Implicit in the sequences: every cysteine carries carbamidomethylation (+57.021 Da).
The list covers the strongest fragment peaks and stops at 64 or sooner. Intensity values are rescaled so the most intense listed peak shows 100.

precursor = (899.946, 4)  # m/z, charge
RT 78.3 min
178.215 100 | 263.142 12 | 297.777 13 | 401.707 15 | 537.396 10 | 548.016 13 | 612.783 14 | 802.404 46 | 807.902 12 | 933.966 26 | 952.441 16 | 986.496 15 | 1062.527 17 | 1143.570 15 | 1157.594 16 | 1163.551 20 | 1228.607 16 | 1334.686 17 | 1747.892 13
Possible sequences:
1) YSFK[GG]GPHLVQSDGTVPFWAHAGNAIPSSDQIR - weak
Measured neutral mass: 3595.755 Da
Annotation: [(401.707, "y7^2+"), (802.404, "y7"), (933.966, "y17^2+"), (986.496, "y28^3+"), (1062.527, "y20^2+"), (1157.594, "y11"), (1163.551, "y22^2+"), (1228.607, "y12")]

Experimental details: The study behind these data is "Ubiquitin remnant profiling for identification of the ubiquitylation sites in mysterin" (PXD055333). The sample comes from Homo sapiens. Recorded for this sample: strain: HEK293T; material: cells; genotype: mysterin RZ finger mutant (H4509A) overexpression; extract: K-ε-GG ubiquitin remnant peptide enrichment. Digestion of the proteins employed trypsin. Setup: Orbitrap Fusion Lumos, HCD.